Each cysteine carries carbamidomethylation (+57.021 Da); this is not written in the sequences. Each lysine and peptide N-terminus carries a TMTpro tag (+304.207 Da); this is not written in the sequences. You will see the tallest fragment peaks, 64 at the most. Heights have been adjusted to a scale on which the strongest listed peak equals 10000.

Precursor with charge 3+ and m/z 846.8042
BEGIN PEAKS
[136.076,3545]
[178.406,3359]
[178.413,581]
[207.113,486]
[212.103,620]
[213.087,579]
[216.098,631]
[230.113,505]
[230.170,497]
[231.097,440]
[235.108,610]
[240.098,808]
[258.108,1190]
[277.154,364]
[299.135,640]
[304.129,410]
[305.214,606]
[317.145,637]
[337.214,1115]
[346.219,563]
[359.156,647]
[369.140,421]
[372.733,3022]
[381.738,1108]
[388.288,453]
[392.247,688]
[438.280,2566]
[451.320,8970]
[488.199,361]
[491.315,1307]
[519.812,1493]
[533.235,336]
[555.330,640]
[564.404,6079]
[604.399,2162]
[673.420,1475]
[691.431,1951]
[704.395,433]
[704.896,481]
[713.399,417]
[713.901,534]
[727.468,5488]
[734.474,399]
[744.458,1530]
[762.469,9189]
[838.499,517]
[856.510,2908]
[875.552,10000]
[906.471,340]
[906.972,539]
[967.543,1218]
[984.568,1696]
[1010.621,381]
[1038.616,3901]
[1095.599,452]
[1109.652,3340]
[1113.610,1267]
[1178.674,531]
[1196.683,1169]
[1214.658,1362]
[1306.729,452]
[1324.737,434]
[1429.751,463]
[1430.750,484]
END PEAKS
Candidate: SVLSAIYASQTEQEYLK
Match confidence: 99%
Alternatives: -
Elemental formula: C102[13C]14H186N22[15N]4O36 | Precursor mass error: +1.3 ppm | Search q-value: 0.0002 | Protein: Protein SAAL1 (SAAL1, Q96ER3) | Protein's organism: Homo sapiens | Precursor neutral mass: 2537.391 Da | Termini: one end was not made by the enzyme
Fragment assignments: 136.076 = imm Y, 207.113 = internal-YA-CO, 212.103 = internal-QT-H2O, 213.087 = internal-TE-H2O, 216.098 = internal-SQ, 230.113 = internal-QT, 231.097 = internal-TE, 235.108 = internal-YA, 240.098 = internal-EQ-H2O, 258.108 = internal-EQ, 277.154 = internal-IY, 299.135 = internal-SQT-H2O, 305.214 = intact tag, 317.145 = internal-SQT, 359.156 = internal-QTE, 392.247 = b(1), 451.320 = y(1), 488.199 = internal-TEQE, 491.315 = b(2), 564.404 = y(2), 604.399 = b(3), 673.420 = b(4)-H2O, 691.431 = b(4), 727.468 = y(3), 734.474 = a(5), 744.458 = b(5)-H2O, 762.469 = b(5), 838.499 = y(4)-H2O, 856.510 = y(4), 875.552 = b(6), 967.543 = y(5)-NH3, 984.568 = y(5), 1010.621 = a(7), 1038.616 = b(7), 1095.599 = y(6)-H2O, 1109.652 = b(8), 1113.610 = y(6), 1178.674 = b(9)-H2O, 1196.683 = b(9), 1214.658 = y(7), 1306.729 = b(10)-H2O, 1324.737 = b(10), 1429.751 = y(9), 1430.750 = y(9) 13C

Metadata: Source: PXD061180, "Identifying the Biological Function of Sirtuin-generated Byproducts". Organism(s): Homo sapiens. Sample details: strain: HCT116; material: cell lysate; extract: soluble fraction after 48-58 °C heat gradient; multiplexed treatments: water control, O-acetyl-ADP-ribose, ADP-ribose, nicotinamide, NAD, AMP (1 mM each). Cleavage enzyme: trypsin. Spectra were acquired by HCD fragmentation; the instrument was Orbitrap Fusion Lumos.